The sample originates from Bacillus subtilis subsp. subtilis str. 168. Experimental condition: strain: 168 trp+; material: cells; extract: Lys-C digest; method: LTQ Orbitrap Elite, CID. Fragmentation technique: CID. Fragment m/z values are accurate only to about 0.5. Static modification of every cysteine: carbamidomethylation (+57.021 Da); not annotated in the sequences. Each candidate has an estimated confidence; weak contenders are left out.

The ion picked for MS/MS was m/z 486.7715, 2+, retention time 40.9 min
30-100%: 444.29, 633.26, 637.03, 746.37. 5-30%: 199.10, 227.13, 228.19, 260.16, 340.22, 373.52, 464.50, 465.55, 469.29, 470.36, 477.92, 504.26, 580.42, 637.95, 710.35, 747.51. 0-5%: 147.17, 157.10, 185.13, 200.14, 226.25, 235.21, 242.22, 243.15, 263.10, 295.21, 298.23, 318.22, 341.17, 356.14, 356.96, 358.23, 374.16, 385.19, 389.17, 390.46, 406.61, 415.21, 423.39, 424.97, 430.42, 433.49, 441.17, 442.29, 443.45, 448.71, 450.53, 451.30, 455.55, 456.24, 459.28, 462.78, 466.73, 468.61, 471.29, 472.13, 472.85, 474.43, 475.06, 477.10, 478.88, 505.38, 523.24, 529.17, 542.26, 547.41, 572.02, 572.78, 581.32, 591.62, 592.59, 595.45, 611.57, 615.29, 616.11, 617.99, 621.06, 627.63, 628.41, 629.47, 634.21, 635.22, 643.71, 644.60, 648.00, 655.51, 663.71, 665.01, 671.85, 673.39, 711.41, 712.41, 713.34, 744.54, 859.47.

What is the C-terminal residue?
Lysine, i.e. K.

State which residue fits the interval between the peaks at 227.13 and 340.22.
Observed difference: 113.09. Matching residue: leucine or isoleucine (L/I). Residue mass: 113.08.

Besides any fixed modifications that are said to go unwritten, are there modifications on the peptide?
None to report.

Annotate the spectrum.
318.22 y3 | 504.26 y5 | 633.26 y6 | 746.37 y7 | 373.52 y7 2+ | 859.47 y8 | 227.13 b2 | 340.22 b3 | 469.29 b4 | 615.29 y6-H2O | 199.10 a2 | 477.92 prec-H2O 2+ | 505.38 y5 M+1 | 616.11 y6-H2O M+1 | 634.21 y6 M+1 | 747.51 y7 M+1

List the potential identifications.
LLIEGENGK
Confidence in the match: 99%

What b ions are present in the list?
b2, b3 and b4.